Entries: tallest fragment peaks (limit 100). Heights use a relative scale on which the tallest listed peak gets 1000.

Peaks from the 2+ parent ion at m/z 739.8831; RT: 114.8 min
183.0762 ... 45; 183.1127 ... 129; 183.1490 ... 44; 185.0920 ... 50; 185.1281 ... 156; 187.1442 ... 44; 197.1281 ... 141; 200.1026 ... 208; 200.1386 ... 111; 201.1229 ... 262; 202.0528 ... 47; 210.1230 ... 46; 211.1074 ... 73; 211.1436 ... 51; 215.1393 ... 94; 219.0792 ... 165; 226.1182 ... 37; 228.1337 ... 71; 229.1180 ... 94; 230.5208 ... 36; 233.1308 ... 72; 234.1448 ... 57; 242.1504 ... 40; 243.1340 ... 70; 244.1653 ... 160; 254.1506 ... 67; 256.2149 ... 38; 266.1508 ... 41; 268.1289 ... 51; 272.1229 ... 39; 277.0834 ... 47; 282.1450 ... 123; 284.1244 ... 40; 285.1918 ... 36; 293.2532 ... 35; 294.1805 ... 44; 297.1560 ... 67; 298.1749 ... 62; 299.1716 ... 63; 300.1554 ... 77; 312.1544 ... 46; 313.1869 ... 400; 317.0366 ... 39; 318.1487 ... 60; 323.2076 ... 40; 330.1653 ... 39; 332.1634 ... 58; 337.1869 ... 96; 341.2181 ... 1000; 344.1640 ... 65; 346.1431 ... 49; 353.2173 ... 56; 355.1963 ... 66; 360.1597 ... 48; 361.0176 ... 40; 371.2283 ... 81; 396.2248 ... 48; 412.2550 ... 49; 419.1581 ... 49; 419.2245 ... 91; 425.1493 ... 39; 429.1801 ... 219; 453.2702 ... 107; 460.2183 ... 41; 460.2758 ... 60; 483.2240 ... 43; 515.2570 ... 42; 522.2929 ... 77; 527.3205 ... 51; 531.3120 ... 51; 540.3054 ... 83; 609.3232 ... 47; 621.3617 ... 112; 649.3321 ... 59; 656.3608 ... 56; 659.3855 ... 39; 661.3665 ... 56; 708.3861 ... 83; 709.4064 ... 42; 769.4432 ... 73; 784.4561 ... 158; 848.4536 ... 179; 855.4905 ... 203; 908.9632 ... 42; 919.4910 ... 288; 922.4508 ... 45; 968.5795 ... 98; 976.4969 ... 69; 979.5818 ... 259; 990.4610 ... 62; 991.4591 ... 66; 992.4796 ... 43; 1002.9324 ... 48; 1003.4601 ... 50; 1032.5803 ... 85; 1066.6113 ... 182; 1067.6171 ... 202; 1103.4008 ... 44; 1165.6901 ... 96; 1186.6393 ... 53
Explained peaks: a2+ 201.1229, b2-H2O+ 211.1074, b2+ 229.1180, b3-H2O+ 282.1450, b3+ 300.1554, y3-H2O+ 371.2283, b4-H2O+ 429.1801, y4+ 460.2758, y5+ 531.3120, y8-CH4SO+ 784.4561, y8+ 848.4536, y9-CH4SO+ 855.4905, y9+ 919.4910, y10-CH4SO+ 968.5795, y10+ 1032.5803
What it could be:
1) EVAM(ox)LAGLM(ox)AAELK | very high
Precursor mass error: -0.3 ppm; Intensity explained: 22%; Cleavages seen: 7 of 13; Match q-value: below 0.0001; Taxon: Chlorobaculum tepidum
Probable second peptide in the scan: IAQVSPLIESVPPK, charge 2, m/z 739.43; its peaks: b2+ 185.1281, y2+ 244.1653, b3+ 313.1869, y3+ 341.2181, b4+ 412.2550, y5+ 527.3205, y6+ 656.3608, y7+ 769.4432, y9+ 979.5818, y10+ 1066.6113

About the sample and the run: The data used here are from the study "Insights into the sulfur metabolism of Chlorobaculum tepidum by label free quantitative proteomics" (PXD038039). Derived from Chlorobaculum tepidum TLS. Sample conditions: material: whole cell lysate; time: 20 hours post incubation. Proteins were proteolysed with trypsin. The spectra were recorded with HCD fragmentation.